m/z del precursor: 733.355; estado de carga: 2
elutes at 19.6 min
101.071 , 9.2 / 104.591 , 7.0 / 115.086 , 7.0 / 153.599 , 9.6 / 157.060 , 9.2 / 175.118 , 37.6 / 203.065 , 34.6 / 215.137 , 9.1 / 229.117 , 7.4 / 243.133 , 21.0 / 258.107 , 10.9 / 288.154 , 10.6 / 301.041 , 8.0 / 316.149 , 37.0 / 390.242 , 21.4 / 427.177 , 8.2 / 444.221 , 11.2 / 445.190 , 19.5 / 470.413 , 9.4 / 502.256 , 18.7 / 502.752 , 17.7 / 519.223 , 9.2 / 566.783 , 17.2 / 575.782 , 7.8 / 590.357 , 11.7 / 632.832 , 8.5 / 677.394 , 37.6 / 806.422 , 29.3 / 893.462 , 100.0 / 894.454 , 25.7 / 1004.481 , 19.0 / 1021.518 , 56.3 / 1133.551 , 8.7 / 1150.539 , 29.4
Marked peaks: 175.118 = y1, 390.242 = y3, 590.357 = y5, 677.394 = y6, 806.422 = y7, 893.462 = y8, 1021.518 = y9, 575.782 = y10^2+, 203.065 = b2, 316.149 = b3, 445.190 = b4, 1004.481 = y9-17, 502.256 = y9-18^2+, 502.752 = y9-17^2+, 1133.551 = y10-17, 566.783 = y10-18^2+, 427.177 = b4-18, 288.154 = a3, 215.137 = internal LE-28, 229.117 = internal DL, 243.133 = internal LE, 258.107 = internal EQ, 101.071 = Imm-Q
Interpretation: SDLEQSESTVSKR (prob. 0.99)
Molecular formula: C58H100N18O26 | Bonds covered: 9 of 12 | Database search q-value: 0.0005 | Protein's organism: Nitrospira moscoviensis | Precursor neutral mass: 1464.695 Da

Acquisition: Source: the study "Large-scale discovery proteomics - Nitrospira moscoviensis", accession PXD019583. The specimen is from Nitrospira moscoviensis. Sample details: run type: fraction series; strain: M-1; genome: NZ_CP011801.1; material: cells; medium: NOB mineral salts medium with nitrite; setting: membrane bioreactor, steady state; extract: soluble protein fraction, high pH reversed-phase fractionated; fraction: high pH fraction 1. The peptides come from proteins digested with trypsin. Instrument for these spectra: Q Exactive.